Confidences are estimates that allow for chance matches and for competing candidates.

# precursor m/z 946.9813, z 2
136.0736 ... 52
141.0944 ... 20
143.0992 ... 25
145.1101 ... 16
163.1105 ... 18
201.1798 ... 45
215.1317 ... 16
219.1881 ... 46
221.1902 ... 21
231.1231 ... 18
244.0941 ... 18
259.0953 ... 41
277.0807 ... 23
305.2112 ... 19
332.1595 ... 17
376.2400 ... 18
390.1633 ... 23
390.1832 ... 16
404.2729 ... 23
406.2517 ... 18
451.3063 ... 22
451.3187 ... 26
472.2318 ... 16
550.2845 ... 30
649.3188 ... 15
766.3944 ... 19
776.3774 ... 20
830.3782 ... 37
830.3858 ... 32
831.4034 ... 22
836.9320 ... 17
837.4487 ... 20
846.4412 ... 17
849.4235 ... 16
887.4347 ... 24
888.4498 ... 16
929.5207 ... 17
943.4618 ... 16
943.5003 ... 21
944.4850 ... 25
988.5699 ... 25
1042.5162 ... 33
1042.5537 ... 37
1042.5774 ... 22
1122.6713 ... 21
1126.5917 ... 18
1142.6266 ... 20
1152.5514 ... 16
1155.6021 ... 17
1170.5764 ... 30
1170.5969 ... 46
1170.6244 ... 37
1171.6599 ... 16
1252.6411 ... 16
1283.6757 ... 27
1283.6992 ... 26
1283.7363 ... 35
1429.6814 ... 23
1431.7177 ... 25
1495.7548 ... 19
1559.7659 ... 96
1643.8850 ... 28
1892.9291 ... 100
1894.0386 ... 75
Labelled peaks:
ion	m/z
b5	830.3858
b6 +I	943.4618
b7 +V	1042.5537
b8++ +G	550.2845
b9 +A	1170.5969
b10 +I	1283.6992
b12 +M[Oxidation]E	1559.7659
b13++ +L	836.9320
y7-H2O	776.3774
b12-CH4SO	1495.7548
intact tag	305.2112
Sequence: [iTRAQ8plex]-THDGDIVGAIM[Oxidation]ELTT
ID confidence: 99%
Modified residues: an iTRAQ 8-plex tag on the N-terminus and oxidation on M11 | Theoretical neutral mass: 1891.9504 Da | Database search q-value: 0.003 | Neutral mass: 1891.948 Da | Order not fixed by the main ion series: T1-D5, M11-E12

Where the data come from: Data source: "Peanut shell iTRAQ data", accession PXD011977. Sample source (organism): Arachis hypogaea. Sample conditions: run type: fraction series; material: shell; extract: high-pH reversed-phase peptide fraction; itraq channels: mixed treatment conditions. enzyme=trypsin. Instrument | TripleTOF 5600.